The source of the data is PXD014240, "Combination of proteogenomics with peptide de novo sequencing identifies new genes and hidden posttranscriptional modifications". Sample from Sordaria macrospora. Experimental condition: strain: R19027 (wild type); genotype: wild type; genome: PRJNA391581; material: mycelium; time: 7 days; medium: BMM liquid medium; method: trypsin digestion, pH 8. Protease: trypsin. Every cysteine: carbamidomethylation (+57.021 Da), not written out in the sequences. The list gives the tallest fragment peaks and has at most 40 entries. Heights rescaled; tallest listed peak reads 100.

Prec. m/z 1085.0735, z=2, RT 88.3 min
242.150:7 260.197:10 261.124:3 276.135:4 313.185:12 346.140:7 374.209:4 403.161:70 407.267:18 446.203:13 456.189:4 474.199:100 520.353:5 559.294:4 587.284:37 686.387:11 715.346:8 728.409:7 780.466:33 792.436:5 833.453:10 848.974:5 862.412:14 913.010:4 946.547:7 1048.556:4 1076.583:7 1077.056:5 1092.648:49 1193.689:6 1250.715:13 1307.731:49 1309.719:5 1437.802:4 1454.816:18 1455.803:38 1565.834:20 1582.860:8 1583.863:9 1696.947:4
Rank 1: (pyro)-QSFGALQFGGTPSKPYIFLK
Match probability: 99%
Modifications: cyclisation to pyroglutamate on the N-terminus
Elemental formula: C105H153N23O27
Calculated mass: 2168.1306 Da
Precursor error: +0.8 ppm
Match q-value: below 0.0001
Protein's organism: Sordaria macrospora
Order not shown by the fragments: Q1-F3, P12-K14, P15-Y16, L19-K20
Ions assigned:
ion	m/z
y2	260.197
y3	407.267
y4	520.353
y6	780.466
y9	1092.648
y10	1193.689
y11	1250.715
y12	1307.731
y13	1454.816
y14	1582.860
b3	346.140
b4	403.161
b5	474.199
b6	587.284
b7	715.346
b8	862.412
y14-NH3	1565.834
b5-H2O	456.189
a5	446.203
internal LQ	242.150
internal PY	261.124
internal QF	276.135
internal ALQ	313.185
internal PYI	374.209
internal PSKPYI	686.387
y14 iso1	1583.863